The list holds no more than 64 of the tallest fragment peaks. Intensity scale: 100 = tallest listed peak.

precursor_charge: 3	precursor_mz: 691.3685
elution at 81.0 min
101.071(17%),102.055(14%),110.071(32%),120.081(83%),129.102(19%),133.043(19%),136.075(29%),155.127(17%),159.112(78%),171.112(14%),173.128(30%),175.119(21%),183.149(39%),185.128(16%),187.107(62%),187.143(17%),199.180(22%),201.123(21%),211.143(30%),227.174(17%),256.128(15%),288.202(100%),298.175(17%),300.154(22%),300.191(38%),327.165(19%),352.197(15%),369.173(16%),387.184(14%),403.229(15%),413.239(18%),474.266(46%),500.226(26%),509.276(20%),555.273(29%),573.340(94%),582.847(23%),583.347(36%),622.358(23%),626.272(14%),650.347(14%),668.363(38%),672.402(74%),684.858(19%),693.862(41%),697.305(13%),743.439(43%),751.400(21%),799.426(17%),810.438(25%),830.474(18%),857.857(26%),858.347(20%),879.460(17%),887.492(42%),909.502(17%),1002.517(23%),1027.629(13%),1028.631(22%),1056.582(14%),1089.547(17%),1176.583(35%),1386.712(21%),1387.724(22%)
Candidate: SVIADSIPLSSDGSAVVADLR - 0.99
Monoisotopic mass: 2071.0797 Da; Intensity explained: 54%; Bonds covered: 14 of 20; Organism: Homo sapiens; Neutral mass: 2071.084 Da
Fragment assignments: 288.202: y2+ | 159.112: a2+ | 672.402: y6+ | 187.107: b2+ | 474.266: y4+ | 743.439: y7+ | 887.492: y9+ | 693.862: y14++ | 183.149: int. IP-CO | 300.191: b3+ | 668.363: b7-H2O+ | 1176.583: y12+ | 173.128: int. SI-CO | 211.143: int. IP | 555.273: b6-H2O+ | 1002.517: y10+ | 1387.724: y14+ isotope | 300.154: int. IAD | 175.119: y1+ | 1386.712: y14+ | 201.123: int. SI | 684.858: y14-H2O++ | 830.474: y8+ | 1089.547: y11+ | 298.175: int. SIP | 185.128: int. IA | 403.229: y3+ | 171.112: int. AV | 387.184: int. IADS

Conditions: Source species: Homo sapiens. Experimental condition: extract: whole proteome; method: triplex SILAC (light/medium/heavy), basic reversed-phase fractionation, Q Exactive; silac mix: light lenalidomide 1 uM, medium lenalidomide 10 uM, heavy DMSO; fraction: 06. The digestion used trypsin. The method of fragmentation was HCD.